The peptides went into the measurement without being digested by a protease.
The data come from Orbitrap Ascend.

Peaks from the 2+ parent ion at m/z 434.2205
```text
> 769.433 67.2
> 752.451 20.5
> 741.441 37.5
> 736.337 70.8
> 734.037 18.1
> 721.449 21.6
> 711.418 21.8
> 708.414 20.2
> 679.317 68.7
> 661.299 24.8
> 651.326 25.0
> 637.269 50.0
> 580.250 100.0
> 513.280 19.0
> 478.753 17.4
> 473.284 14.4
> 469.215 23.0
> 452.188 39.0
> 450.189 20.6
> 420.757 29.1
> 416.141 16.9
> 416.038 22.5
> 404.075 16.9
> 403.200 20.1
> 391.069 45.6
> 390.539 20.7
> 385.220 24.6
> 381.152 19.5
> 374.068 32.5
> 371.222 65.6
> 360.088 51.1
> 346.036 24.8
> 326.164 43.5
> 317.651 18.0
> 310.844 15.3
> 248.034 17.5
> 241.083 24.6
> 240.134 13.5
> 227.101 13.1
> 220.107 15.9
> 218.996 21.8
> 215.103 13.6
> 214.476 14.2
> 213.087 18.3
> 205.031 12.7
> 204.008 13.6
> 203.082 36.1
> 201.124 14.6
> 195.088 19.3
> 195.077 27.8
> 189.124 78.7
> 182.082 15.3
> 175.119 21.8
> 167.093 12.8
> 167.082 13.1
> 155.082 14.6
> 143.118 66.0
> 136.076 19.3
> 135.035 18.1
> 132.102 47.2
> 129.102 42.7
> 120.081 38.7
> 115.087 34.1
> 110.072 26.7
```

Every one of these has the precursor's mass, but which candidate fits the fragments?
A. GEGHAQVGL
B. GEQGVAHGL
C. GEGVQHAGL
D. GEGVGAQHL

Which one? A, GEGHAQVGL.

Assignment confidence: 99%
Fragment matches:
110.072 immonium H
132.102 y1
189.124 y2
381.152 b4
452.188 b5
580.250 b6
651.326 a7
679.317 b7
736.337 b8